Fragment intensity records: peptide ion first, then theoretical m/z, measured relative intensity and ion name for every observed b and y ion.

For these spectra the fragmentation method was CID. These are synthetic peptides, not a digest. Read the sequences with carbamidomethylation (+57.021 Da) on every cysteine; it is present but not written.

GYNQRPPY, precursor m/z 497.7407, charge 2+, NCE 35
- MZ 182.081; h 37; annotation y1
- MZ 221.092; h 15; annotation b2
- MZ 279.134; h 12; annotation y2
- MZ 310.151; h 7; annotation b5^2+
- MZ 335.135; h 12; annotation b3
- MZ 358.677; h 7; annotation b6^2+
- MZ 376.187; h 100; annotation y3
- MZ 387.698; h 39; annotation y6^2+
- MZ 407.204; h 59; annotation b7^2+
- MZ 463.194; h 22; annotation b4
- MZ 469.230; h 5; annotation y7^2+
- MZ 532.288; h 61; annotation y4
- MZ 619.295; h 76; annotation b5
- MZ 660.346; h 29; annotation y5
- MZ 716.347; h 5; annotation b6
- MZ 774.389; h 22; annotation y6
- MZ 813.400; h 32; annotation b7

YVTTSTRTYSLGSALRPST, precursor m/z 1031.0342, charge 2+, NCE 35
- MZ 304.150; h 1; annotation y3
- MZ 460.251; h 2; annotation y4
- MZ 573.336; h 4; annotation y5
- MZ 644.373; h 5; annotation y6
- MZ 704.881; h 2; annotation y13^2+
- MZ 709.352; h 1; annotation b13^2+
- MZ 731.405; h 5; annotation y7
- MZ 744.870; h 1; annotation b14^2+
- MZ 755.405; h 5; annotation y14^2+
- MZ 788.426; h 17; annotation y8
- MZ 798.921; h 4; annotation y15^2+
- MZ 801.412; h 2; annotation b15^2+
- MZ 809.415; h 9; annotation b7
- MZ 849.444; h 10; annotation y16^2+
- MZ 879.463; h 100; annotation b16^2+
- MZ 899.968; h 2; annotation y17^2+
- MZ 901.510; h 8; annotation y9
- MZ 910.463; h 3; annotation b8
- MZ 927.989; h 4; annotation b17^2+
- MZ 949.503; h 8; annotation y18^2+
- MZ 971.505; h 29; annotation b18^2+
- MZ 988.542; h 17; annotation y10
- MZ 1073.526; h 4; annotation b9
- MZ 1151.605; h 12; annotation y11
- MZ 1160.558; h 4; annotation b10
- MZ 1252.653; h 19; annotation y12
- MZ 1273.642; h 6; annotation b11
- MZ 1330.664; h 4; annotation b12
- MZ 1417.696; h 4; annotation b13
- MZ 1488.733; h 5; annotation b14
- MZ 1601.817; h 7; annotation b15
- MZ 1697.882; h 1; annotation y16

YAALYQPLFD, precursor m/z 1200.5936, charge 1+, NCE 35
- MZ 419.229; h 10; annotation b4
- MZ 491.250; h 58; annotation y4
- MZ 582.292; h 16; annotation b5
- MZ 619.309; h 25; annotation y5
- MZ 710.351; h 77; annotation b6
- MZ 782.372; h 7; annotation y6
- MZ 807.404; h 4; annotation b7
- MZ 895.456; h 6; annotation y7
- MZ 920.488; h 28; annotation b8
- MZ 966.493; h 7; annotation y8
- MZ 1037.530; h 1; annotation y9
- MZ 1067.556; h 100; annotation b9

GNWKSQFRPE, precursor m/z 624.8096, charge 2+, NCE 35
- MZ 245.113; h 11; annotation y2
- MZ 358.151; h 7; annotation b3
- MZ 401.214; h 11; annotation y3
- MZ 424.706; h 2; annotation b7^2+
- MZ 446.238; h 11; annotation y7^2+
- MZ 486.246; h 3; annotation b4
- MZ 502.757; h 8; annotation b8^2+
- MZ 539.277; h 29; annotation y8^2+
- MZ 548.283; h 18; annotation y4
- MZ 551.283; h 6; annotation b9^2+
- MZ 573.278; h 5; annotation b5
- MZ 596.299; h 7; annotation y9^2+
- MZ 676.341; h 15; annotation y5
- MZ 701.337; h 4; annotation b6
- MZ 763.373; h 100; annotation y6
- MZ 848.405; h 3; annotation b7
- MZ 891.468; h 21; annotation y7
- MZ 1004.506; h 14; annotation b8
- MZ 1077.548; h 2; annotation y8

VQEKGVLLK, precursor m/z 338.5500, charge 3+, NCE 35
- MZ 147.113; h 14; annotation y1
- MZ 187.144; h 7; annotation y3^2+
- MZ 228.134; h 28; annotation b2
- MZ 260.197; h 14; annotation y2
- MZ 321.184; h 17; annotation b6^2+
- MZ 329.237; h 17; annotation y6^2+
- MZ 357.177; h 3; annotation b3
- MZ 373.281; h 48; annotation y3
- MZ 377.727; h 7; annotation b7^2+
- MZ 393.758; h 83; annotation y7^2+
- MZ 434.269; h 3; annotation b8^2+
- MZ 457.787; h 100; annotation y8^2+
- MZ 529.371; h 17; annotation y5
- MZ 641.362; h 7; annotation b6

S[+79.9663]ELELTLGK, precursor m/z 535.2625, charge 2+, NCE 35
- MZ 204.134; h 26; annotation y2
- MZ 266.179; h 2; annotation y5^2+
- MZ 297.048; h 11; annotation b2
- MZ 317.218; h 33; annotation y3
- MZ 330.700; h 1; annotation y6^2+
- MZ 387.242; h 8; annotation y7^2+
- MZ 410.132; h 55; annotation b3
- MZ 418.266; h 65; annotation y4
- MZ 451.763; h 6; annotation y8^2+
- MZ 539.175; h 2; annotation b4
- MZ 652.259; h 23; annotation b5
- MZ 660.393; h 100; annotation y6
- MZ 753.307; h 9; annotation b6
- MZ 773.477; h 47; annotation y7
- MZ 866.391; h 8; annotation b7
- MZ 902.519; h 2; annotation y8
- MZ 923.412; h 6; annotation b8

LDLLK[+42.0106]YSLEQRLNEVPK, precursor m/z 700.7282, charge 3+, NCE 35
- MZ 229.118; h 4; annotation b2
- MZ 244.166; h 4; annotation y2
- MZ 342.202; h 10; annotation b3
- MZ 343.234; h 8; annotation y3
- MZ 350.205; h 2; annotation y6^2+
- MZ 394.731; h 1; annotation b6^2+
- MZ 428.256; h 6; annotation y7^2+
- MZ 438.247; h 3; annotation b7^2+
- MZ 455.286; h 6; annotation b4
- MZ 472.277; h 1; annotation y4
- MZ 492.285; h 8; annotation y8^2+
- MZ 494.789; h 4; annotation b8^2+
- MZ 556.807; h 21; annotation y9^2+
- MZ 559.311; h 3; annotation b9^2+
- MZ 613.349; h 10; annotation y10^2+
- MZ 623.340; h 11; annotation b10^2+
- MZ 625.392; h 57; annotation b5
- MZ 656.865; h 20; annotation y11^2+
- MZ 738.396; h 100; annotation y12^2+
- MZ 788.455; h 6; annotation b6
- MZ 814.954; h 4; annotation b13^2+
- MZ 823.449; h 89; annotation y13^2+
- MZ 855.505; h 2; annotation y7
- MZ 875.487; h 2; annotation b7
- MZ 879.991; h 31; annotation y14^2+
- MZ 929.009; h 6; annotation b15^2+
- MZ 936.533; h 58; annotation y15^2+
- MZ 977.536; h 6; annotation b16^2+
- MZ 983.563; h 3; annotation y8
- MZ 988.571; h 2; annotation b8
- MZ 994.047; h 23; annotation y16^2+
- MZ 1117.614; h 3; annotation b9
- MZ 1245.672; h 2; annotation b10

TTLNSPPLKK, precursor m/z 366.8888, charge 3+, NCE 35
- MZ 203.103; h 13; annotation b2
- MZ 291.702; h 3; annotation y5^2+
- MZ 335.218; h 3; annotation y6^2+
- MZ 392.240; h 10; annotation y7^2+
- MZ 448.782; h 100; annotation y8^2+
- MZ 485.345; h 6; annotation y4
- MZ 499.306; h 14; annotation y9^2+
- MZ 582.397; h 2; annotation y5

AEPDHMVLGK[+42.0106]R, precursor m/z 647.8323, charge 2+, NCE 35
- MZ 402.246; h 7; annotation y3
- MZ 441.753; h 15; annotation y7^2+
- MZ 499.266; h 1; annotation y8^2+
- MZ 515.330; h 9; annotation y4
- MZ 547.792; h 100; annotation y9^2+
- MZ 550.226; h 2; annotation b5
- MZ 612.314; h 1; annotation y10^2+
- MZ 614.398; h 11; annotation y5
- MZ 681.266; h 4; annotation b6
- MZ 745.439; h 10; annotation y6
- MZ 780.334; h 4; annotation b7
- MZ 882.498; h 5; annotation y7
- MZ 893.419; h 4; annotation b8
- MZ 997.525; h 2; annotation y8
- MZ 1094.578; h 7; annotation y9
- MZ 1120.546; h 2; annotation b10

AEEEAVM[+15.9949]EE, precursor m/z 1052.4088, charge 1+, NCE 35
- MZ 330.130; h 3; annotation b3
- MZ 424.138; h 5; annotation y3
- MZ 523.207; h 3; annotation y4
- MZ 530.209; h 6; annotation b5
- MZ 594.244; h 4; annotation y5
- MZ 629.278; h 22; annotation b6
- MZ 723.287; h 5; annotation y6
- MZ 776.313; h 47; annotation b7
- MZ 852.329; h 13; annotation y7
- MZ 905.356; h 100; annotation b8

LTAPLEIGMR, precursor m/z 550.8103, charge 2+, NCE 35
- MZ 175.119; h 2; annotation y1
- MZ 215.139; h 11; annotation b2
- MZ 286.176; h 2; annotation b3
- MZ 306.159; h 2; annotation y2
- MZ 359.699; h 1; annotation y6^2+
- MZ 363.181; h 10; annotation y3
- MZ 383.229; h 1; annotation b4
- MZ 408.226; h 45; annotation y7^2+
- MZ 443.744; h 84; annotation y8^2+
- MZ 476.265; h 10; annotation y4
- MZ 494.268; h 7; annotation y9^2+
- MZ 496.313; h 3; annotation b5
- MZ 605.308; h 6; annotation y5
- MZ 625.356; h 4; annotation b6
- MZ 718.392; h 4; annotation y6
- MZ 738.440; h 4; annotation b7
- MZ 795.461; h 2; annotation b8
- MZ 815.444; h 100; annotation y7
- MZ 886.482; h 53; annotation y8
- MZ 926.502; h 2; annotation b9
- MZ 987.529; h 4; annotation y9

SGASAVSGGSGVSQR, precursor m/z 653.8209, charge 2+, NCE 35
- MZ 216.098; h 1; annotation b3
- MZ 303.130; h 6; annotation b4
- MZ 345.680; h 2; annotation y7^2+
- MZ 374.167; h 12; annotation b5
- MZ 390.210; h 40; annotation y3
- MZ 467.241; h 2; annotation y10^2+
- MZ 473.235; h 31; annotation b6
- MZ 489.278; h 8; annotation y4
- MZ 546.299; h 30; annotation y5
- MZ 560.267; h 19; annotation b7
- MZ 581.794; h 8; annotation y13^2+
- MZ 610.305; h 6; annotation y14^2+
- MZ 617.289; h 12; annotation b8
- MZ 633.331; h 16; annotation y6
- MZ 674.310; h 6; annotation b9
- MZ 690.353; h 19; annotation y7
- MZ 747.374; h 51; annotation y8
- MZ 761.342; h 12; annotation b10
- MZ 818.364; h 3; annotation b11
- MZ 834.406; h 100; annotation y9
- MZ 917.432; h 26; annotation b12
- MZ 933.475; h 41; annotation y10
- MZ 1004.464; h 9; annotation b13
- MZ 1091.544; h 5; annotation y12
- MZ 1132.523; h 5; annotation b14

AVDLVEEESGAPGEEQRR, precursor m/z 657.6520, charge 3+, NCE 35
- MZ 286.140; h 8; annotation b3
- MZ 399.224; h 13; annotation b4
- MZ 436.223; h 13; annotation y7^2+
- MZ 471.741; h 6; annotation y8^2+
- MZ 498.292; h 12; annotation b5
- MZ 500.252; h 13; annotation y9^2+
- MZ 543.768; h 9; annotation y10^2+
- MZ 608.289; h 11; annotation y11^2+
- MZ 627.335; h 4; annotation b6
- MZ 672.811; h 14; annotation y12^2+
- MZ 737.332; h 61; annotation y13^2+
- MZ 756.377; h 3; annotation b7
- MZ 786.866; h 61; annotation y14^2+
- MZ 843.408; h 10; annotation y15^2+
- MZ 871.438; h 4; annotation y7
- MZ 885.420; h 2; annotation b8
- MZ 900.922; h 100; annotation y16^2+
- MZ 972.452; h 3; annotation b9
- MZ 1100.511; h 3; annotation b11